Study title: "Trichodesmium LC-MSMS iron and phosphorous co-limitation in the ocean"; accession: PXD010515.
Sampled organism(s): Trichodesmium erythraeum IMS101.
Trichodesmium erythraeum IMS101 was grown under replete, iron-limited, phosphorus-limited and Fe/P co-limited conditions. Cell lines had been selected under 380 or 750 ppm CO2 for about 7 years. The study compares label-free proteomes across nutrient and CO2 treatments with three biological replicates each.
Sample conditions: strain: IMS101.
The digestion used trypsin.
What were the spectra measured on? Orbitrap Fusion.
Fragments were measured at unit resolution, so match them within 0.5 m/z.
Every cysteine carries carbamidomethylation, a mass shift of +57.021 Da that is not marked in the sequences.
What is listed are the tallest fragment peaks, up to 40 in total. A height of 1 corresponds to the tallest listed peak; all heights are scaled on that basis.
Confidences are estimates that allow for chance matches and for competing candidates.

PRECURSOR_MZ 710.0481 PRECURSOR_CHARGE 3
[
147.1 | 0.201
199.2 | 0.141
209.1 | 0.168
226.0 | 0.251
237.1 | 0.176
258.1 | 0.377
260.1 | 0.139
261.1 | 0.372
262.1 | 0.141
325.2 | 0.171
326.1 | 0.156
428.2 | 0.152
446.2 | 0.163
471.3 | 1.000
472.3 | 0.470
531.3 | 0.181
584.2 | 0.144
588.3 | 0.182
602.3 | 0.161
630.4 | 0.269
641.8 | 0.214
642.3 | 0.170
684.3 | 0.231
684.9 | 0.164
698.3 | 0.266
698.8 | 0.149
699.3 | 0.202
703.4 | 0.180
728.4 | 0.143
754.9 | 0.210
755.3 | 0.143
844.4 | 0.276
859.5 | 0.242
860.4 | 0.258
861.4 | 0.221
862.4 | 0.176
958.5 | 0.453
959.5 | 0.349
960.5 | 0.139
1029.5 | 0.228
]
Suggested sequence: NQPLLTFSPTAPSADLGSAIK (probable)
PTMs: none
Bond coverage: 6 of 20
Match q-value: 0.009
Source protein: Chromosome segregation ATPase-like protein (Tery_1351, Q116B0)
Residues: 86-106
Organism: Trichodesmium erythraeum
Ions assigned: 147.1 -> y1, 226.0 -> b2-17, 260.1 -> y2, 588.3 -> y6, 703.4 -> y7, 958.5 -> y10, 959.5 -> y10 iso1, 1029.5 -> y11